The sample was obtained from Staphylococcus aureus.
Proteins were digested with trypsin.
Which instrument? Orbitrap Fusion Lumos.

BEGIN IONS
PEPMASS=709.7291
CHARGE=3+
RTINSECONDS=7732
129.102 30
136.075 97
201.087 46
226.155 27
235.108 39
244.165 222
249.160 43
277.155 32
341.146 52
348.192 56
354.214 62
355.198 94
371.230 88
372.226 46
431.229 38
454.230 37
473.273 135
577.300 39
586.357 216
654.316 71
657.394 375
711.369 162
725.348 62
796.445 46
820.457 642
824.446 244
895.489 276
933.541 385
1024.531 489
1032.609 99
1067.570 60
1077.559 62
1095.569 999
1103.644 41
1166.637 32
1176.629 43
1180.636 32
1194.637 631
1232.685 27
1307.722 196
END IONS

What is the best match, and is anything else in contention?
KLEPQDIAEAVLYALTQPK
Posterior probability: 99%

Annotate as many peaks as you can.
[(129.102, "y1-H2O"), (136.075, "Imm-Y"), (201.087, "int. AE"), (226.155, "y2-H2O"), (235.108, "int. YA"), (244.165, "y2"), (249.160, "int. LY-CO"), (277.155, "int. LY"), (341.146, "int. PQD"), (348.192, "int. LYA"), (354.214, "y3-H2O"), (355.198, "y3-NH3"), (371.230, "b3"), (372.226, "y3"), (454.230, "int. PQDI"), (473.273, "y4"), (586.357, "y5"), (657.394, "y6"), (711.369, "b6"), (820.457, "y7"), (824.446, "b7"), (895.489, "b8"), (933.541, "y8"), (1024.531, "b9"), (1032.609, "y9"), (1067.570, "a10"), (1077.559, "b10-H2O"), (1095.569, "b10"), (1103.644, "y10"), (1166.637, "a11"), (1176.629, "b11-H2O"), (1194.637, "b11"), (1232.685, "y11"), (1307.722, "b12")]

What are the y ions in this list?
y2, y3, y4, y5, y6, y7, y8, y9, y10 and y11.

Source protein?
SDR family NAD(P)-dependent oxidoreductase (GAY51_09180, A0A6A9GVF4), residues 201 to 219 (other genes whose proteins hold it: 6).

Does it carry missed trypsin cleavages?
Missed after K1; count 1.

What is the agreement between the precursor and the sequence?
Since the calculated m/z is 709.7281, the error works out to +1.5 ppm.